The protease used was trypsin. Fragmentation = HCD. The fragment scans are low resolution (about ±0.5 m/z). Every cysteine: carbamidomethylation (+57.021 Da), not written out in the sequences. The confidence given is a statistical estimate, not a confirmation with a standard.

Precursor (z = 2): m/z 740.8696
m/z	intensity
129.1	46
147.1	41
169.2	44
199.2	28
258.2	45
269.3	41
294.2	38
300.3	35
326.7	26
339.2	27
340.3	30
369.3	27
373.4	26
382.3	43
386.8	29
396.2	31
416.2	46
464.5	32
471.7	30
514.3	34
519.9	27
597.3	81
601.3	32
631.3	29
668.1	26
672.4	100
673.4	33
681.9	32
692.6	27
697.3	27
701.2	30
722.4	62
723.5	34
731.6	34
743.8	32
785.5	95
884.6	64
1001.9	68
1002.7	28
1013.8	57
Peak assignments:
672.4,y6
785.5,y7
597.3,b5
884.6,y8
1013.8,y9
129.1,y1-H2O
147.1,y1
294.2,y2
514.3,y4
731.6,precursor-H2O^2+
673.4,y6 isotope
601.3,y5
340.3,b3
Candidate: [-17.0265]-QVEQEVLASGYFK (99%)
PTMs: cyclisation to pyroglutamate on the N-terminus | Elemental formula: C68H101N15O22 | Precursor mass error: +0.1 ppm | Share of listed intensity explained: 42% | From protein: Outer membrane protein (DR_0379, Q9RXD5) | Order taken from the database: Q1-E3, G10-Y11